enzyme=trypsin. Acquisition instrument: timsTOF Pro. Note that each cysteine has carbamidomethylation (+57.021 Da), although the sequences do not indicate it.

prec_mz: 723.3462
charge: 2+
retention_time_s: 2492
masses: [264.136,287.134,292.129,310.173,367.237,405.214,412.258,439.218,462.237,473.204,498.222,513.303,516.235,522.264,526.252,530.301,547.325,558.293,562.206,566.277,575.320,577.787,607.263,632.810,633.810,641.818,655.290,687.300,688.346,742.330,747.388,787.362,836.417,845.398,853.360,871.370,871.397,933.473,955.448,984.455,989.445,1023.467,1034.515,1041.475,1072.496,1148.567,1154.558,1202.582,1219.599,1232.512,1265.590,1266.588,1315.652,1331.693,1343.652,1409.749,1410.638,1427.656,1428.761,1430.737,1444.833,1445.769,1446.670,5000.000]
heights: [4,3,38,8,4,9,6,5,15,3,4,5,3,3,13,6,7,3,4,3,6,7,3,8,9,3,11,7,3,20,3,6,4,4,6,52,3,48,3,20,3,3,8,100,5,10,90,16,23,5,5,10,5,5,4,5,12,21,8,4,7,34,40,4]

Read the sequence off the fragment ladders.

For the precursor at m/z 723.3462 in charge state 2+, the neutral mass is 1444.678 Da.

y ladder, starting at 19.018 for water plus a proton, read from the C-terminus:
y2 310.173: +291.155 = a gap that could be K + Y
y3 439.218: +129.045 = E
y4 526.252: +87.034 = S
y5 655.290: +129.038 = E
y6 742.330: +87.040 = S
y7 871.370: +129.040 = E
y8 984.455: +113.085 = L/I
y9 1041.475: +57.020 = G
y10 1154.558: +113.083 = L/I
Gap between the last y ion and the whole peptide (MH+): 291.13 = a gap that could be Q + Y

b ions in order from the N-terminus, measured from a proton (1.007):
b2 292.129: +291.122 = a gap that could be Q + Y
b3 405.214: +113.085 = L/I
b4 462.237: +57.023 = G
b5 575.320: +113.083 = L/I

Together the steps give [291.122]LGLESESE[291.155], with each open stretch written as its mass. Leu and Ile weigh the same, so both are written L.

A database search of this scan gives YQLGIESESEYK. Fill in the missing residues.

YQ accounts for the 291.122 gap (calc. 291.122).
YK accounts for the 291.155 gap (calc. 291.158).
Calculated mass 1444.672 Da; observed 1444.678 Da.

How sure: 0.99
Assignments:
a2	264.136
b2	292.129
y2	310.173
b3	405.214
internal QLGI	412.258
y3	439.218
b4	462.237
y4	526.252
a5	547.325
b5-NH3	558.293
b5	575.320
y10 2+	577.787
y11-H2O 2+	632.810
y11 2+	641.818
y5	655.290
y6	742.330
y7-H2O	853.360
y7	871.370
y8	984.455
y9-H2O	1023.467
y9	1041.475
y10	1154.558
y11-NH3	1265.590